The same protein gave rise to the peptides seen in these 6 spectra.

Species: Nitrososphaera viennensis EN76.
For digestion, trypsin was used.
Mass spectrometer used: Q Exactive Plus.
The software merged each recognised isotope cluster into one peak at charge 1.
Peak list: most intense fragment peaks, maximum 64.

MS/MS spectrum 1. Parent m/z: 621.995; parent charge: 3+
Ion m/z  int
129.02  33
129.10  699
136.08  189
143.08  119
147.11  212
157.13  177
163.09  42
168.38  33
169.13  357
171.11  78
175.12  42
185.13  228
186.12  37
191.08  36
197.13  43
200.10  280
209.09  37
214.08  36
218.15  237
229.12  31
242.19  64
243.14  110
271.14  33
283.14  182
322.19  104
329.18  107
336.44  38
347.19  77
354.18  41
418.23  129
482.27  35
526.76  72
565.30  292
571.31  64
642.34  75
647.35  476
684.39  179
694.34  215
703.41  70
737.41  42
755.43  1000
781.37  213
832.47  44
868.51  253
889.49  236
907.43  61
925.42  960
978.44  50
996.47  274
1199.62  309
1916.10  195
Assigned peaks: 129.10 y1-18; 143.08 internal-AA; 147.11 y1; 157.13 internal-LA-28; 185.13 internal-LA; 218.15 y2; 242.19 b2; 329.18 y3-18; 347.19 y3; 418.23 y4; 565.30 y5; 684.39 b6; 694.34 y6; 737.41 b7-18; 755.43 b7; 781.37 y7; 868.51 b8; 925.42 y9; 978.44 y10-18; 996.47 y10
Candidate peptides:
  LKEELAALAGSSEFAEAK [very strong, 98%]

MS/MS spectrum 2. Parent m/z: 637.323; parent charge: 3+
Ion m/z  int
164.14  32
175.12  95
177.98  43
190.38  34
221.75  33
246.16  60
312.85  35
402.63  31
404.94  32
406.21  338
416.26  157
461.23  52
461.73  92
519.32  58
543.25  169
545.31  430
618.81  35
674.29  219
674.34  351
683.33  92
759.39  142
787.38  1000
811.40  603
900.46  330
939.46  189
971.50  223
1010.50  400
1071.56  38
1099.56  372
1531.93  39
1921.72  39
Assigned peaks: 175.12 y1; 246.16 y2; 406.21 y7^2; 416.26 y4; 461.23 y8-18^2; 461.73 y8-17^2; 543.25 b5; 545.31 y5; 618.81 b11^2; 674.29 b6; 674.34 y6; 683.33 b12^2; 759.39 a7; 787.38 b7; 811.40 y7; 900.46 b8; 939.46 y8; 971.50 b9; 1010.50 y9; 1071.56 a10; 1099.56 b10
Candidate peptides:
  ARDAEMIIAQHEEGLAR [very strong, 99%]

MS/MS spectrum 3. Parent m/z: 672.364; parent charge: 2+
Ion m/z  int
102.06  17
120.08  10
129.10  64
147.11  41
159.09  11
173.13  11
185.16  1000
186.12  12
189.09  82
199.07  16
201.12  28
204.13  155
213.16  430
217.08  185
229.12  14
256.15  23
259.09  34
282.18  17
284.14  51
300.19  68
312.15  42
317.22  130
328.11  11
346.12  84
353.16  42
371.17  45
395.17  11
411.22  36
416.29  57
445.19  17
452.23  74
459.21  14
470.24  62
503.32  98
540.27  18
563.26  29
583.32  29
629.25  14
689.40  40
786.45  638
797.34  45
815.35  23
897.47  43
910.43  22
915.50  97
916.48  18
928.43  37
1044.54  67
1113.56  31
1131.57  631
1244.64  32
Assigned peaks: 102.06 Imm-E; 129.10 y1-18; 147.11 y1; 159.09 Imm-W; 173.13 internal-LS-28; 185.16 a2; 186.12 y2-18; 189.09 internal-SE-28; 199.07 internal-SE-18; 201.12 internal-LS; 204.13 y2; 213.16 b2; 217.08 internal-SE; 256.15 internal-PW-28; 259.09 internal-EE; 282.18 b3-18; 284.14 internal-PW; 300.19 b3; 317.22 y3; 328.11 internal-SEE-18; 346.12 internal-SEE; 353.16 internal-PWS-18; 371.17 internal-PWS; 411.22 b4-18; 416.29 y4; 470.24 internal-PWSV; 503.32 y5; 540.27 b5-18; 583.32 internal-PWSVL; 689.40 y6; 786.45 y7; 897.47 y8-18; 910.43 b8-18; 915.50 y8; 928.43 b8; 1044.54 y9; 1113.56 y10-18; 1131.57 y10; 1244.64 y11
Candidate peptides:
  VLSEEPWSVLGK [very strong, 99%]

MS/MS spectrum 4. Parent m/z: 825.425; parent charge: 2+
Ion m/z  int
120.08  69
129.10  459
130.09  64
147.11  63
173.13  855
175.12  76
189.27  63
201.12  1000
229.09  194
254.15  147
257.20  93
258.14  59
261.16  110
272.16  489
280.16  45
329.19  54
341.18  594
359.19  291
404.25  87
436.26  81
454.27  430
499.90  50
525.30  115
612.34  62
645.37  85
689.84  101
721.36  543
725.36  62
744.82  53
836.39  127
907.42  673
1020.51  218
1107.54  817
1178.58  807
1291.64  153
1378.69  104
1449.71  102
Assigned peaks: 129.10 y1-18; 130.09 y1-17; 147.11 y1; 173.13 a2; 201.12 b2; 254.15 b3-18; 258.14 y2-18; 272.16 b3; 341.18 b4-18; 359.19 b4; 404.25 y3; 454.27 b5-18; 525.30 b6-18; 612.34 b7-18; 689.84 y13^2; 721.36 y6; 725.36 y14^2; 836.39 y7; 907.42 y8; 1020.51 y9; 1107.54 y10; 1178.58 y11; 1291.64 y12; 1378.69 y13; 1449.71 y14
Candidate peptides:
  SLASLASIADGMEKEK [very strong, 99%]

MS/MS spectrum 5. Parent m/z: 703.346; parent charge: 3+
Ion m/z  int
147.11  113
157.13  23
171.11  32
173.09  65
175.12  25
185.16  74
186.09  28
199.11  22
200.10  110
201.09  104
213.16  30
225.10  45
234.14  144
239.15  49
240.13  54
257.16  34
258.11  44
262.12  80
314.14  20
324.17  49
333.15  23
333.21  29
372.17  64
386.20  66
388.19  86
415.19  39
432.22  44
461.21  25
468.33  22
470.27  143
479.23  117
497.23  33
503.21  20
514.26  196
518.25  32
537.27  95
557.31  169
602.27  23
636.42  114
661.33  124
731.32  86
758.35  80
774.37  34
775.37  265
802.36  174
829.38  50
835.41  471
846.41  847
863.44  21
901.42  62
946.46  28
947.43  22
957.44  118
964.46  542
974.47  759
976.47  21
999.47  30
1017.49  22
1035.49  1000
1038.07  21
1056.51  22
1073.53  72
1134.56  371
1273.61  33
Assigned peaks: 147.11 y1; 171.11 internal-VA; 173.09 internal-AE-28; 186.09 internal-NA; 200.10 internal-AQ; 201.09 internal-AE; 225.10 internal-SH; 234.14 y2; 239.15 b2-18; 240.13 b2-17; 257.16 b2; 258.11 internal-QE; 262.12 internal-FN; 314.14 internal-NAQ; 324.17 internal-SHV; 333.15 internal-FNA; 333.21 y3; 372.17 internal-FSH; 386.20 b3; 388.19 b6^2; 415.19 b7-17^2; 470.27 y4; 479.23 b8-17^2; 497.23 b4-17; 503.21 internal-MFSH; 514.26 b4; 518.25 y9^2; 537.27 b9^2; 557.31 y5; 661.33 b5; 758.35 b6-17; 775.37 b6; 829.38 b7-17; 835.41 y7; 846.41 b7; 947.43 y8-17; 957.44 b8-17; 964.46 y8; 974.47 b8; 1017.49 y9-18; 1035.49 y9; 1056.51 b9-17; 1073.53 b9; 1134.56 y10; 1273.61 b11
Candidate peptides:
  KQEQFNAQVAEMFSHVSK [very strong, 99%]

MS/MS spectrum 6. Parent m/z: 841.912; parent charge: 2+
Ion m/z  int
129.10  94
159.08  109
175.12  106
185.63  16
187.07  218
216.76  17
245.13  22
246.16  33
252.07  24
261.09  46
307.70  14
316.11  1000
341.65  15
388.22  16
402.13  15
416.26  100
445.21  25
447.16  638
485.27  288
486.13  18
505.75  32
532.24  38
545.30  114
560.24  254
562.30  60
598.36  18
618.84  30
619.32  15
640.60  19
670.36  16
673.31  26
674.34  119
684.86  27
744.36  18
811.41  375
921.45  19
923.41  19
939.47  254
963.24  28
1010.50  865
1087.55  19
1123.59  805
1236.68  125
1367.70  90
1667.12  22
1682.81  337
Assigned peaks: 159.08 a2; 175.12 y1; 187.07 b2; 245.13 internal-MI; 246.16 y2; 261.09 internal-EM; 316.11 b3; 416.26 y4; 445.21 internal-AEMI; 447.16 b4; 505.75 y9^2; 545.30 y5; 560.24 b5; 562.30 y10^2; 618.84 y11^2; 674.34 y6; 744.36 b7; 811.41 y7; 921.45 y8-18; 939.47 y8; 1010.50 y9; 1123.59 y10; 1236.68 y11; 1367.70 y12; 1682.81 precursor
Candidate peptides:
  DAEMIIAQHEEGLAR [very strong, 99%]

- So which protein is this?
  Uncharacterized protein (NVIE_010770, A0A060HF91).

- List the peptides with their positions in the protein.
  SLASLASIADGMEKEK (113-128), LKEELAALAGSSEFAEAK (275-292), KQEQFNAQVAEMFSHVSK (304-321), VLSEEPWSVLGK (340-351), ARDAEMIIAQHEEGLAR (425-441), DAEMIIAQHEEGLAR (427-441).

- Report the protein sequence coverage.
  81 of 483 residues covered (17%).